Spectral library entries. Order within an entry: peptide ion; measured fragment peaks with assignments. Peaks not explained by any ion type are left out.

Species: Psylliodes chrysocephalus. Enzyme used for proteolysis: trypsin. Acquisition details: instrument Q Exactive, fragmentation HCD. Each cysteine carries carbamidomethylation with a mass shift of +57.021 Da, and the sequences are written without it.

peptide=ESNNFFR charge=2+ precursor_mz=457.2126
84.045	31	imm(E-H2O)
87.056	24	imm(N)
102.055	32	a_1
120.081	30	imm(F)
175.119	100	y_1
189.087	17	a_2
199.071	33	b_2-H2O
217.082	10	b_2
313.114	13	b_3-H2O
322.187	74	y_2
469.256	51	y_3
583.297	20	y_4
680.311	12	y_5-NH3
697.346	16	y_5
Probability correct: 99%

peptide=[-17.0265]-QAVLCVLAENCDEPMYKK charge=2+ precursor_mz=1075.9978
232.112	11	internal CV-CO
254.149	7	a_3
260.106	10	internal CV
274.121	11	internal LC
275.208	16	y_2
282.144	19	b_3
292.165	9	internal YK
367.234	39	a_4
373.191	20	internal VLC
395.229	97	b_4
438.270	11	y_3
520.257	12	internal PMYK
555.260	72	b_5
654.328	52	b_6
666.365	75	y_5
749.339	14	y_12^2+
767.413	29	b_7
777.397	9	y_6-H2O
795.404	21	y_6
838.452	11	b_8
878.889	17	y_14^2+
935.433	15	y_15^2+
1070.462	14	y_8
1184.506	40	y_9
1295.529	9	y_10-H2O
1313.550	49	y_10
1384.588	100	y_11
1480.648	9	y_12-NH3
1497.674	80	y_12
1596.733	27	y_13
1756.781	20	y_14
Probability correct: 99%

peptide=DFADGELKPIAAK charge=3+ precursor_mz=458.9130
120.081	30	imm(F)
129.102	23	y_1-H2O
130.086	10	y_1-NH3
147.112	17	y_1
157.133	8	internal IA-CO
159.076	5	internal AD-CO
185.128	5	internal IA
187.071	8	internal AD
200.139	6	y_2-H2O
218.150	8	y_2
235.107	100	a_2
242.184	3	internal LK
244.092	5	internal ADG
263.102	11	b_2
282.181	4	internal PIA
289.186	7	y_3
302.097	6	internal DGE
353.218	4	internal PIAA
370.753	5	y_7^2+
373.135	4	internal ADGE
463.786	20	y_9^2+
499.323	19	y_5
521.299	19	y_10^2+
547.811	4	y_11-H2O^2+
556.818	35	y_11^2+
627.418	7	y_6
740.505	7	y_7
Probability correct: 99%